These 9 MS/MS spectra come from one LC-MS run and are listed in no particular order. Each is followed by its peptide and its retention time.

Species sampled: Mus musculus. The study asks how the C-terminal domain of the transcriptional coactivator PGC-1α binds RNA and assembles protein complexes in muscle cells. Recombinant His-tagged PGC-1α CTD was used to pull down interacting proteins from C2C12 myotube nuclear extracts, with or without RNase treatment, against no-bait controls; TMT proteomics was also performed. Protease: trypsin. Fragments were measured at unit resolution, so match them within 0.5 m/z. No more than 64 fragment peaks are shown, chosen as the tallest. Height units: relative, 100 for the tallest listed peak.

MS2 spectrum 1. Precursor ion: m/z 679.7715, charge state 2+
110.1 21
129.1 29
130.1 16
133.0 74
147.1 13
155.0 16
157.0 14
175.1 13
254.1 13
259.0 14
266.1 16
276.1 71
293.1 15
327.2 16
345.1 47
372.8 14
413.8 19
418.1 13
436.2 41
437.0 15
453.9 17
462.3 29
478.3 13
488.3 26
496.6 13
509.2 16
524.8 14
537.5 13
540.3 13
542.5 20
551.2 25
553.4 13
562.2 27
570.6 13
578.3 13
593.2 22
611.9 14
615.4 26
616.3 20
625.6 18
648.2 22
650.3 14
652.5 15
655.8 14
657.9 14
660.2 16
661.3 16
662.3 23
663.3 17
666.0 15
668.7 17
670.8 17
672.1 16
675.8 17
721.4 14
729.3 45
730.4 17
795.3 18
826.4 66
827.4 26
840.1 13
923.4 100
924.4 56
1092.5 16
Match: DC[Carbamidomethyl]C[Carbamidomethyl]PPGPSPDEK
Match probability: 0.98
Fragment assignments:
147.1,y1
488.3,y4
729.3,y7
826.4,y8
413.8,y8^2
923.4,y9
462.3,y9^2
436.2,b3
129.1,y1-H2O
418.1,b3-H2O
276.1,b2 or y2
670.8,parent-H2O^2
437.0,b3+i
730.4,y7+i
827.4,y8+i
924.4,y9+i
Elution time: 23.6 minutes

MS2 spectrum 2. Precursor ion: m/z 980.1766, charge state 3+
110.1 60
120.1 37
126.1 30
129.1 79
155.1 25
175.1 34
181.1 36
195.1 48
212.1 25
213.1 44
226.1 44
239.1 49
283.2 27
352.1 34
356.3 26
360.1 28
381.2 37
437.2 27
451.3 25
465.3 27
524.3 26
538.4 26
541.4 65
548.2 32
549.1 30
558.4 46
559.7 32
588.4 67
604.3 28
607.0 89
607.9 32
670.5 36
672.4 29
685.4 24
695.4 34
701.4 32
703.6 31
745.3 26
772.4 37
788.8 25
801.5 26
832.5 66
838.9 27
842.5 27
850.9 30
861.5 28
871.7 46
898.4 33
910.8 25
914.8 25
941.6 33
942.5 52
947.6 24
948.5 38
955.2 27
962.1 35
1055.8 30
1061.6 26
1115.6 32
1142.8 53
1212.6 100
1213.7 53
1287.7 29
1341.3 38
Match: HTLITEM[Oxidation]VALNPDFKPPADYKPPATR
Match probability: 0.99
Fragment assignments:
175.1,y1
541.4,y5
832.5,y7
947.6,y8
1115.6,y10
558.4,y10^2
1212.6,y11
607.0,y11^2
850.9,y15^2
239.1,b2
352.1,b3
465.3,b4
695.4,b6
842.5,b7
941.6,b8
524.3,y5-NH3
955.2,y17-H2O^2
1287.7,b23-H2O^2
437.2,a4
538.4,a5
110.1,imm(H)
120.1,imm(F)
1213.7,y11+i
Elution time: 57.2 minutes

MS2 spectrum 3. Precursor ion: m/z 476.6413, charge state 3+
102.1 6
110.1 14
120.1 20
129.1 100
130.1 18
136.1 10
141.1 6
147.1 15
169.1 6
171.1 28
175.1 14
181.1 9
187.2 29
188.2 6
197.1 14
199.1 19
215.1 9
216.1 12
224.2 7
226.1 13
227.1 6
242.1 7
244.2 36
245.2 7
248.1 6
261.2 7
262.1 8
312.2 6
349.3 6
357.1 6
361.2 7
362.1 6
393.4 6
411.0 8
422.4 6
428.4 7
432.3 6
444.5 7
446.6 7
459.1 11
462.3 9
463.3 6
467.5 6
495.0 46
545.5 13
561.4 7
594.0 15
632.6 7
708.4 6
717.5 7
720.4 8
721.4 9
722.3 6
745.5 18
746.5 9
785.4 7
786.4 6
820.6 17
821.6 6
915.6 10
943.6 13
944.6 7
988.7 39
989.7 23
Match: KIPTPAPRPLLPK
Match probability: 0.99
Fragment assignments:
147.1,y1
244.2,y2
357.1,y3
820.6,y7
411.0,y7^2
988.7,y9
495.0,y9^2
545.5,y10^2
594.0,y11^2
129.1,y1-H2O
226.1,y2-H2O
224.2,b2-H2O
821.6,y7+i
989.7,y9+i
Elution time: 44.7 minutes

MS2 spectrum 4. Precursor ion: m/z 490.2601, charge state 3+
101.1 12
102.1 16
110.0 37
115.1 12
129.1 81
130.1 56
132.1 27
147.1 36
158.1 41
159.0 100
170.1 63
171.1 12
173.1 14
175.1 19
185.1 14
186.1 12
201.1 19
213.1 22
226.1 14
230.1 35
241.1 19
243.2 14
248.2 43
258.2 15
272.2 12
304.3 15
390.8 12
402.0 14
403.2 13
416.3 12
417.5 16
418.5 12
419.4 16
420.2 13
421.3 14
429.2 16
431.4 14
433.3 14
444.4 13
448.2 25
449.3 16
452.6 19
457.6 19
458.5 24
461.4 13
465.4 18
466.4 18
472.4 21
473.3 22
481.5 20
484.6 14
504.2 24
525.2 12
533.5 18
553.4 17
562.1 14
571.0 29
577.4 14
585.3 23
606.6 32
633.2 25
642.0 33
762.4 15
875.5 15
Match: WAAGQNKQHSITK
Match probability: 0.99
Fragment assignments:
147.1,y1
248.2,y2
448.2,y4
585.3,y5
421.3,y7^2
571.0,y10^2
606.6,y11^2
642.0,y12^2
258.2,b2
129.1,y1-H2O
230.1,a2
110.0,imm(H)
159.0,imm(W)
Elution time: 19.0 minutes

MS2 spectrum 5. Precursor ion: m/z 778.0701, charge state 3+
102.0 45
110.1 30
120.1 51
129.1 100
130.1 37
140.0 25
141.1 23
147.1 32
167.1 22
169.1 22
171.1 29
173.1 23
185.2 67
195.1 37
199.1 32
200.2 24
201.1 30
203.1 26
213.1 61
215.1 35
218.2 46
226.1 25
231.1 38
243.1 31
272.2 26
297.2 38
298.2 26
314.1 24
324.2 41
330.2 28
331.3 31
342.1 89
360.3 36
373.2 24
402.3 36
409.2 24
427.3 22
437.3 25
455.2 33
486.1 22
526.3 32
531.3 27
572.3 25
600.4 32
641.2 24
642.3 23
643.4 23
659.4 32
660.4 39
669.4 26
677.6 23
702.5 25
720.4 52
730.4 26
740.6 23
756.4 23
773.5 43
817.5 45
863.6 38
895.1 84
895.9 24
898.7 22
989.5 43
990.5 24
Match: ETELAPAKGM[Oxidation]VSLSEIEEALAK
Match probability: 0.99
Fragment assignments:
147.1,y1
218.2,y2
331.3,y3
402.3,y4
531.3,y5
660.4,y6
773.5,y7
989.5,y9
895.1,y17^2
231.1,b2
360.3,b3
641.2,b6
572.3,b11^2
129.1,y1-H2O
201.1,y2-NH3
213.1,b2-H2O
342.1,b3-H2O
455.2,b4-H2O
526.3,b5-H2O
102.0,a1
203.1,a2
990.5,y9+i
Elution time: 64.1 minutes

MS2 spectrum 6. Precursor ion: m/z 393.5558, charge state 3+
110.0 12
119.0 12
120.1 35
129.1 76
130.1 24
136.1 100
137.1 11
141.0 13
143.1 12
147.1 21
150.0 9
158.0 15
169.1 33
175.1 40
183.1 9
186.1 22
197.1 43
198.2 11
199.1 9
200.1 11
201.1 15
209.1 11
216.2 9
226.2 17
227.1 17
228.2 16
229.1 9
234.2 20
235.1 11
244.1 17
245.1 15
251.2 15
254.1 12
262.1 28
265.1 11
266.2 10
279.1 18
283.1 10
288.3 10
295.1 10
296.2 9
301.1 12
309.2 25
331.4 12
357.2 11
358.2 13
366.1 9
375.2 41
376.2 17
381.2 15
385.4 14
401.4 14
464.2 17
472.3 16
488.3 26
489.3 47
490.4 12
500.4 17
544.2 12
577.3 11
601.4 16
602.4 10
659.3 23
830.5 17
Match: YGKDLLNLSR
Match probability: 0.99
Fragment assignments:
175.1,y1
262.1,y2
375.2,y3
489.3,y4
830.5,y7
464.2,b4
577.3,b5
244.1,y2-H2O
357.2,y3-H2O
358.2,y3-NH3 or y6^2
136.1,imm(Y)
490.4,y4+i
Elution time: 46.8 minutes

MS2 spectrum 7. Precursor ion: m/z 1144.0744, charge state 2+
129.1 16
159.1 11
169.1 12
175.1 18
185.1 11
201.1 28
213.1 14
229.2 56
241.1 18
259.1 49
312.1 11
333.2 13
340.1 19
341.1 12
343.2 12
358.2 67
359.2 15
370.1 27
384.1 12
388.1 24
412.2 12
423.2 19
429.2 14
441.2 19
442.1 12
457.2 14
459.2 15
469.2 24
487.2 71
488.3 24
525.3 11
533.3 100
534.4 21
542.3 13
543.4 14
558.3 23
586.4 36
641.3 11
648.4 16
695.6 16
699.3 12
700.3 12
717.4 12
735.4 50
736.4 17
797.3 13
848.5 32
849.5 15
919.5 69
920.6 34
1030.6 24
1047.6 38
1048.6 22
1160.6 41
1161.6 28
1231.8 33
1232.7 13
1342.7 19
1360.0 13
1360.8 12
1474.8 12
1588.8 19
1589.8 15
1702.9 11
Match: VEEEVINDQALQALSDSLGTR
Match probability: 0.99
Fragment assignments:
175.1,y1
333.2,y3
533.3,y5
648.4,y6
735.4,y7
848.5,y8
919.5,y9
1047.6,y10
1160.6,y11
1231.8,y12
1474.8,y14
1588.8,y15
229.2,b2
358.2,b3
487.2,b4
586.4,b5
699.3,b6
717.4,y7-H2O
1342.7,y13-NH3
469.2,b4-H2O
201.1,a2
459.2,a4
558.3,a5
359.2,b3+i
488.3,b4+i
534.4,y5+i
736.4,y7+i
849.5,y8+i
920.6,y9+i
1048.6,y10+i
1161.6,y11+i
1232.7,y12+i
1589.8,y15+i
Elution time: 65.6 minutes

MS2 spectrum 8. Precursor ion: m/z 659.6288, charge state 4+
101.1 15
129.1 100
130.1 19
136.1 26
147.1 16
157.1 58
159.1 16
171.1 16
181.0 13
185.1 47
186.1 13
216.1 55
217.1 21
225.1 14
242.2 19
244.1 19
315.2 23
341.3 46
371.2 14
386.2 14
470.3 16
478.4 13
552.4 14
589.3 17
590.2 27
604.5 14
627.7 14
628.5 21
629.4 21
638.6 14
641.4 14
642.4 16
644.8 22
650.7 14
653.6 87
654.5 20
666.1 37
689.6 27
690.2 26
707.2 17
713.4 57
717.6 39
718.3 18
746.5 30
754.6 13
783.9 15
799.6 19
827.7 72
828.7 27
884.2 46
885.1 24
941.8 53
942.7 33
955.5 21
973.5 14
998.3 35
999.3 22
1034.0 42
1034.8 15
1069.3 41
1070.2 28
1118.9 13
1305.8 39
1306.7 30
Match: IASQVAALDLGYKPGVEAIRKNPPK
Match probability: 0.99
Fragment assignments:
147.1,y1
244.1,y2
341.3,y3
171.1,y3^2
1305.8,y12
653.6,y12^2
717.6,y13^2
827.7,y15^2
884.2,y16^2
941.8,y17^2
998.3,y18^2
1034.0,y19^2
689.6,y19^3
1069.3,y20^2
713.4,y20^3
1118.9,y21^2
746.5,y21^3
185.1,b2
641.4,b7
754.6,b8
666.1,b13^2
129.1,y1-H2O
157.1,a2
552.4,b6-H2O or y15^3
136.1,imm(Y)
1306.7,y12+i
Elution time: 52.0 minutes

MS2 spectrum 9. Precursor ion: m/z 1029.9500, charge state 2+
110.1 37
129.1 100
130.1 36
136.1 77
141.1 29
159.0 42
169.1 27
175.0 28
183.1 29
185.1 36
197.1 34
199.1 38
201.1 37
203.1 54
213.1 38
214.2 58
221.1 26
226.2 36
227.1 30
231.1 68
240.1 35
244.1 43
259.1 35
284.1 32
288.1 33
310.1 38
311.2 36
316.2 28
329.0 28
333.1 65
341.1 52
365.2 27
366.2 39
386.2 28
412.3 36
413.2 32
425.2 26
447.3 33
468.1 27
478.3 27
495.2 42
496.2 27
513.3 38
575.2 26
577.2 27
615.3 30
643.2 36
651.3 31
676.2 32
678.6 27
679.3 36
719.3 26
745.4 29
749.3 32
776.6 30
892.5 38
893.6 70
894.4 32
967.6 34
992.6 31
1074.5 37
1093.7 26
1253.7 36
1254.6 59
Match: EGDGATFEC[Carbamidomethyl]TVSETEITGR
Match probability: 0.99
Fragment assignments:
175.0,y1
333.1,y3
575.2,y5
676.2,y6
892.5,y8
678.6,b7
1254.6,b12
214.2,y2-H2O
316.2,y3-NH3
169.1,b2-H2O
284.1,b3-H2O
341.1,b4-H2O
513.3,b6-H2O
159.0,a2
Elution time: 51.6 minutes